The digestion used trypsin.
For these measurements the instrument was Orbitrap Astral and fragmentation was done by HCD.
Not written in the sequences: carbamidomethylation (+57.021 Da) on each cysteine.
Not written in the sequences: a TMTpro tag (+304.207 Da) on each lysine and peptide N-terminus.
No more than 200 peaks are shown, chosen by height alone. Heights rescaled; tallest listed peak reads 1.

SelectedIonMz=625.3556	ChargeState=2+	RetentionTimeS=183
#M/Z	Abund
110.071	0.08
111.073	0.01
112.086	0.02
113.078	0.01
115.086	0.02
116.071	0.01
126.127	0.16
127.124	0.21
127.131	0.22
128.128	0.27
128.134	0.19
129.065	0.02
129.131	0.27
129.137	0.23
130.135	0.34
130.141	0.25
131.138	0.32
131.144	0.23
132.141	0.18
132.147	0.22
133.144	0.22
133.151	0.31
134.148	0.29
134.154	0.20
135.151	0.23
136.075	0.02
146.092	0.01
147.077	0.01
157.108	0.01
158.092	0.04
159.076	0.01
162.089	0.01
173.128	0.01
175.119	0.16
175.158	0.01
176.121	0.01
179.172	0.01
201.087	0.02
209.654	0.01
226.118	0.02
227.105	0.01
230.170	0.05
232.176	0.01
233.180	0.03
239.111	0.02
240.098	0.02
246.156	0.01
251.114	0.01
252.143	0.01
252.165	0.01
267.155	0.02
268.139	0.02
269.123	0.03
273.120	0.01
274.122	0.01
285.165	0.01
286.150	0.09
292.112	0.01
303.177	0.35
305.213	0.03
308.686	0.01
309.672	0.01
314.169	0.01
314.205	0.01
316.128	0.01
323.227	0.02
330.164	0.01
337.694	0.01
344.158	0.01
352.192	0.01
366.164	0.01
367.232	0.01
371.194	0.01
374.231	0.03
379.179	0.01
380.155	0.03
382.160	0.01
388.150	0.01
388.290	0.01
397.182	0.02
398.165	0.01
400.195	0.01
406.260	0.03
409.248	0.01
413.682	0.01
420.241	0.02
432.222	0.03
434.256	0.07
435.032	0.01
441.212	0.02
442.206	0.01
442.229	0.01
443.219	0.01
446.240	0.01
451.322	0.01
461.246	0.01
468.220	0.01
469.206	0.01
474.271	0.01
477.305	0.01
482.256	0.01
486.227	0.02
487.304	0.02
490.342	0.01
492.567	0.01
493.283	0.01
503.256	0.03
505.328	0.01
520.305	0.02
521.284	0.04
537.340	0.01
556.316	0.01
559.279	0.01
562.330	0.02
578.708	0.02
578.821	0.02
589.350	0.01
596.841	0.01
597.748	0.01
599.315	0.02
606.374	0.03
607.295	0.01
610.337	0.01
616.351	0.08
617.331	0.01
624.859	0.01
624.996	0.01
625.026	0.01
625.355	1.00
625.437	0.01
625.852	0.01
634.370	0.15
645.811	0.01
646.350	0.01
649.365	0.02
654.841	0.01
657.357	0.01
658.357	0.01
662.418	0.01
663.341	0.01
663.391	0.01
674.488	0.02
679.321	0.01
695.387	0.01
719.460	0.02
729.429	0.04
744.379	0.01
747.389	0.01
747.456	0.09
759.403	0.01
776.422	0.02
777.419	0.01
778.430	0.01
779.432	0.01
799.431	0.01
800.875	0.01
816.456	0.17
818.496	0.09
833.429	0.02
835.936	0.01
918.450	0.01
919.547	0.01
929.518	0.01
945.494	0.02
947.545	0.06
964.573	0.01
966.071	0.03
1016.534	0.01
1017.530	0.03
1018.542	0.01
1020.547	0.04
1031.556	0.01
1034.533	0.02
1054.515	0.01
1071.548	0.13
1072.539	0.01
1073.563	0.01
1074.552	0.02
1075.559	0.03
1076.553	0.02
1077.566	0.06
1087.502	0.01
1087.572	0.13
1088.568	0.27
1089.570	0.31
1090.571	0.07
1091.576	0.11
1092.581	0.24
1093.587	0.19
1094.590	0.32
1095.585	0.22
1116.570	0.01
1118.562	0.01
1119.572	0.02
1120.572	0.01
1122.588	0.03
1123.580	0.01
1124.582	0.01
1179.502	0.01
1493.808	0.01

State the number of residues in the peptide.
Number of residues: 8.

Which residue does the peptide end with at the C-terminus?
Arginine, R.

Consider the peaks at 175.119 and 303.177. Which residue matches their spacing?
A gap of 128.058 fits glutamine (Q), residue mass 128.059.

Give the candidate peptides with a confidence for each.
- ESLLAEQR [99%]

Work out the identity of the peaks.
112.086 -> imm. R-NH3, 126.127 -> reporter ion, 127.124 -> reporter ion, 127.131 -> reporter ion, 128.128 -> reporter ion, 128.134 -> reporter ion, 129.131 -> reporter ion, 129.137 -> reporter ion, 130.135 -> reporter ion, 130.141 -> reporter ion, 131.138 -> reporter ion, 131.144 -> reporter ion, 132.141 -> reporter ion, 132.147 -> reporter ion, 133.144 -> reporter ion, 133.151 -> reporter ion, 134.148 -> reporter ion, 134.154 -> reporter ion, 135.151 -> reporter ion, 157.108 -> y1-H2O, 158.092 -> y1-NH3, 175.119 -> y1, 176.121 -> y1 M+1, 285.165 -> y2-H2O, 286.150 -> y2-NH3, 303.177 -> y2, 305.213 -> intact tag, 314.169 -> internal-LAE, 314.205 -> internal-SLL, 406.260 -> a1, 432.222 -> y3, 434.256 -> b1, 442.229 -> internal-LAEQ, 486.227 -> y4-NH3, 503.256 -> y4, 521.284 -> b2, 599.315 -> y5-NH3, 606.374 -> a3, 616.351 -> y5, 625.355 -> parent^2, 625.852 -> parent^2 M+1, 634.370 -> b3, 719.460 -> a4, 729.429 -> y6, 747.456 -> b4, 799.431 -> y7-NH3, 816.456 -> y7, 818.496 -> b5, 929.518 -> b6-H2O, 947.545 -> b6

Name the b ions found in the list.
b1, b2, b3, b4, b5 and b6.

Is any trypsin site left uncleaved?
Zero missed sites.

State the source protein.
Nucleoprotein TPR (TPR, P12270), residues 803 to 810.